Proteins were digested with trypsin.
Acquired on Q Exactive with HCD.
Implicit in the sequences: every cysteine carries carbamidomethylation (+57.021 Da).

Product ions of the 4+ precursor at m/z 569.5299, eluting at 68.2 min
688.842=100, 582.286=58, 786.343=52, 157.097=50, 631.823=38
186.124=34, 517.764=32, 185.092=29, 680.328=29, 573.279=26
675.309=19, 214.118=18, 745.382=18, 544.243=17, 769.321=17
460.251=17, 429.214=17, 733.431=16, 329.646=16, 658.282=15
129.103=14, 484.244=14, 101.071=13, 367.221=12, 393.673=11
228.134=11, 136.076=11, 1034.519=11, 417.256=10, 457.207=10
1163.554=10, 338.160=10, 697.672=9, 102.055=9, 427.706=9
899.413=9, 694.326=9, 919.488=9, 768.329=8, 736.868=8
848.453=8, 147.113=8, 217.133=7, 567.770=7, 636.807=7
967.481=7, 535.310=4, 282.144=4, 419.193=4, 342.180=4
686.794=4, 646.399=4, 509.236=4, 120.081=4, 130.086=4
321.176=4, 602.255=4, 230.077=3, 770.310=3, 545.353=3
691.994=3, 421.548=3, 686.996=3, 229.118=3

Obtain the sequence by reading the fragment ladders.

Since the precursor at m/z 569.5299 has charge 4+, its neutral mass is 2274.090 Da.

y series (read from the C-terminus; start 19.018, water plus a proton):
y1 147.113: +128.095 = K
y3 417.256: +270.143 = a gap (could be N + R, in either order)
y4 545.353: +128.097 = K
y5 646.399: +101.046 = T
y6 733.431: +87.032 = S
y7 848.453: +115.022 = D
y8 919.488: +71.035 = A
y9 1034.519: +115.031 = D
y10 1163.554: +129.035 = E
From: last y ion; to: whole peptide (MH+); difference: 1111.54 = an unresolved gap

b ions: N-terminus first, starting mass one proton (1.007):
b2 185.092: +184.085 = a gap (could be P + S, in either order)
b3 282.144: +97.052 = P
b4 429.214: +147.070 = F
b5 544.243: +115.029 = D
b6 658.282: +114.039 = N
b7 786.343: +128.061 = Q

Across the two ladders, b 786.343 to the complement of y 1163.554: 326.21 = an unresolved gap

Together the steps give [184.085 Da]PFDNQ[326.21 Da]EDADSTK[270.143 Da]K, with each open stretch written as its mass.

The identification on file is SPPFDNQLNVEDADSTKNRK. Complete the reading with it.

SP weighs 184.085, for the gap of 184.085.
LNV weighs 326.195, for the gap of 326.21.
NR weighs 270.144, for the gap of 270.143.
Whole peptide: calculated 2274.088 Da, measured 2274.090.

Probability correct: 0.95
Interpreted peaks: immonium Q = 101.07, immonium E = 102.06, immonium F = 120.08, y1-H2O+ = 129.10, y1-NH3+ = 130.09, y1+ = 147.11, a2+ = 157.10, b2+ = 185.09, NV-CO internal = 186.12, NV internal = 214.12, LN internal = 228.13, VE internal = 229.12, DN internal = 230.08, b3+ = 282.14, PPF internal = 342.18, y6++ = 367.22, y3+ = 417.26, y11+++ = 421.55, b4+ = 429.21, PPFD internal = 457.21, y8++ = 460.25, y9++ = 517.76, b5+ = 544.24, y4+ = 545.35, y10-H2O++ = 573.28, y10++ = 582.29, PFDNQ internal = 602.26, y11++ = 631.82, y5+ = 646.40, b6+ = 658.28, y12-NH3++ = 680.33, y12++ = 688.84, y18+++ = 697.67, y6+ = 733.43, y13-NH3++ = 736.87, y13++ = 745.38, b7-H2O+ = 768.33, b7-NH3+ = 769.32, b7+ = 786.34, y7+ = 848.45, y8+ = 919.49, y9+ = 1034.52, y10+ = 1163.55